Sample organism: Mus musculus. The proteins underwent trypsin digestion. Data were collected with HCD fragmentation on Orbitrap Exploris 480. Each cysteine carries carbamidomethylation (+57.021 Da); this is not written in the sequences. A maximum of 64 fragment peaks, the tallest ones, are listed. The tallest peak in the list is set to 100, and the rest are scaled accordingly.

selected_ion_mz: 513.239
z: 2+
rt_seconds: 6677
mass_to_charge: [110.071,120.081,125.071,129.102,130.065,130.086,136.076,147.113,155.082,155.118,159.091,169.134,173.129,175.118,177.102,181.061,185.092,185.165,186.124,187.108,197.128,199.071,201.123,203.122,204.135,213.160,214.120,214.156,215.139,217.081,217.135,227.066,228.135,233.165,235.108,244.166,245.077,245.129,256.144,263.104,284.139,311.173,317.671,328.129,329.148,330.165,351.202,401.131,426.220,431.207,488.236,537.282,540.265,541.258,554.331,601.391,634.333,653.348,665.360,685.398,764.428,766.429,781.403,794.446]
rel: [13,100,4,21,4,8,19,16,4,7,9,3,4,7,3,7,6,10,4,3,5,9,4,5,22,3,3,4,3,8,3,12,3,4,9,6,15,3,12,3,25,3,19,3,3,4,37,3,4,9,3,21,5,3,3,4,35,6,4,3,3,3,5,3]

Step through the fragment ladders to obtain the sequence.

The precursor m/z of 513.239 at charge 2+ translates to a neutral mass of 1024.463 Da.

Start at 19.018 (water plus a proton) and follow the y series from the C-terminus:
y1 147.113: +128.095 = K
y2 204.135: +57.022 = G
y3 351.202: +147.067 = F
y4 537.282: +186.080 = W
y5 634.333: +97.051 = P
y6 781.403: +147.070 = F
What is left from the last y ion to MH+: 244.07 = a gap that could be D + E

The steps fix [244.07]FPWFGK, where a mass stands for residues that they leave open.

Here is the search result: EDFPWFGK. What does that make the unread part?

The gap of 244.07 is ED, calculated 244.070.
The whole peptide comes to 1024.465 Da, against 1024.463 measured.

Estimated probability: 0.99
Ions assigned:
ion	m/z
imm F	120.081
y3	351.202
y5	634.333
internal PW	284.139
y2	204.135
y1-H2O	129.102
y4	537.282
y5 2+	317.671
y1	147.113
b2	245.077
internal PW-CO	256.144
b2-H2O	227.066
internal FPW	431.207
internal DF-CO	235.108
imm W	159.091
y1-NH3	130.086
a2	217.081
y6	781.403
y2-H2O	186.124
internal DF	263.104
y2-NH3	187.108
internal FP-CO	217.135
internal FP	245.129
Apparently also in the isolation window: LVQLADMLLNHNR, 3+, precursor 512.95. Ions: y1 175.118, b2 213.160, y3 426.220, y4 540.265, y5 653.348, y6 766.429